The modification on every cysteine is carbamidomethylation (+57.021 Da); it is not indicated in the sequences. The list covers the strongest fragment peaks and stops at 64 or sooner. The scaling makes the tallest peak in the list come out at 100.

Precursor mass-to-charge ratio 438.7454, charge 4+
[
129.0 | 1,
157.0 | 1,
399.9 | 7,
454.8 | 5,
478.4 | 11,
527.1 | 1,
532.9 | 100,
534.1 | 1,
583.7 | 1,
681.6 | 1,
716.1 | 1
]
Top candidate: GVYAGAHAGKYIKAAKF (0.60) or anything else (0.40)
Peak annotations: y15^3 at 532.9 | y14^3 at 478.4 | y13^3 at 454.8

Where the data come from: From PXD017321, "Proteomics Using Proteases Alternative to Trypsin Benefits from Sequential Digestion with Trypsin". The sample comes from Schizosaccharomyces pombe OY26. Recorded for this sample: strain: oy26; material: whole cell lysate; extract: in-gel digest with GluC. Enzymatic digestion was performed using Glu-C. Instrument used: LTQ Orbitrap Elite. Fragmentation used: CID. MS2 resolution: low (0.5 m/z tolerance).